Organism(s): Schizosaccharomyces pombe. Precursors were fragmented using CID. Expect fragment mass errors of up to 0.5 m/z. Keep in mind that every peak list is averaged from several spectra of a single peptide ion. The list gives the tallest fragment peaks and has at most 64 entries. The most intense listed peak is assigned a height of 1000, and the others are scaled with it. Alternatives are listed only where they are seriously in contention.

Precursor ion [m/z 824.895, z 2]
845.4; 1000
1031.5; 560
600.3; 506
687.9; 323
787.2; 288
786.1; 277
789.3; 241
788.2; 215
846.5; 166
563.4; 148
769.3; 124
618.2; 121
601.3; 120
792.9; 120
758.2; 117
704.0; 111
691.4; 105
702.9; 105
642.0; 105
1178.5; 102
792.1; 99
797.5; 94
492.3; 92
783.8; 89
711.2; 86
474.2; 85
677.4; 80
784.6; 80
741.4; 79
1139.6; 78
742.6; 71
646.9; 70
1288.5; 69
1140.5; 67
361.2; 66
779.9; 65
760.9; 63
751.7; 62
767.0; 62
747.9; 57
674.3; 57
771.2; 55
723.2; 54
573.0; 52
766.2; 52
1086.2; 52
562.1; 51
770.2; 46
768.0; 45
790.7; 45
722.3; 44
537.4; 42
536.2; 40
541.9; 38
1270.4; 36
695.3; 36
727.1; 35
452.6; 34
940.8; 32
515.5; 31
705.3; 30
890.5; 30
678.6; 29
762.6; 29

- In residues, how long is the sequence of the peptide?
  A total of 14 residues.

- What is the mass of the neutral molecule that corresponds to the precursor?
  The value is 1647.775 Da, the product of (m/z − 1.00728) and 2.

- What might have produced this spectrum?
  EINNM(ox)WPGQAMTLK
Posterior probability: 0.99

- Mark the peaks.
  361.2: y3, 492.3: y4, 563.4: y5, 691.4: y6, 845.4: y8, 1031.5: y9, 1178.5: y10, 646.9: y11++, 704.0: y12++, 618.2: b5, 1288.5: b11, 474.2: y4-H2O, 674.3: y6-NH3, 600.3: b5-H2O, 787.2: b6-NH3, 1139.6: b10-H2O, 601.3: b5-H2O isotope, 846.5: y8 isotope